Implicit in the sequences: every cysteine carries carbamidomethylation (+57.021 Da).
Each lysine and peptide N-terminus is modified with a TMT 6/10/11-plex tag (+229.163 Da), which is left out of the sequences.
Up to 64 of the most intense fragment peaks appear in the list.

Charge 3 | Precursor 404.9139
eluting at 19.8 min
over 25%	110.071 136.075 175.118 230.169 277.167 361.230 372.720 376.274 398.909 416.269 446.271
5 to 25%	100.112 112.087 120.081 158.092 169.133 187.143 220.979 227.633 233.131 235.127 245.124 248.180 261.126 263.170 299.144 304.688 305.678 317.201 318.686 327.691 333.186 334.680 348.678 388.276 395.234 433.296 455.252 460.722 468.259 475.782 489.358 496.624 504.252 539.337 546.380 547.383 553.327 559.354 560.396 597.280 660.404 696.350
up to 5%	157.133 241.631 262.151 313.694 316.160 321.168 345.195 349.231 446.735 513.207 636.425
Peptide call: SVHTILASR (prob. 0.99)
PTMs: only the fixed ones
Precursor mass error: +0.8 ppm
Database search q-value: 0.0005
Protein: Phosphate-specific transport system accessory protein PhoU (phoU, A0A6P1ZJ37)
Precursor neutral mass: 1211.720 Da
Residues the ladder does not order: none
Interpreted peaks:
175.118,y1
262.151,y2
333.186,y3
446.271,y4
559.354,y5
660.404,y6
317.201,b1
416.269,b2
553.327,b3
277.167,b3^2+
327.691,b4^2+
158.092,y1-17
245.124,y2-17
316.160,y3-17
318.686,b4-18^2+
388.276,a2
398.909,parent-18^3+
110.071,imm H
112.087,imm R-17
230.169,intact tag

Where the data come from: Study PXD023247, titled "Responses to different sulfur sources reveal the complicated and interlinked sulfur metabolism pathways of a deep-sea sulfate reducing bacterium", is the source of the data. The sample was obtained from Oceanidesulfovibrio marinus. Experimental condition: run type: fraction series; strain: CS1; material: cells. Cleaved with trypsin. The peptide ions were fragmented by HCD; the mass spectrometer was Q Exactive Plus.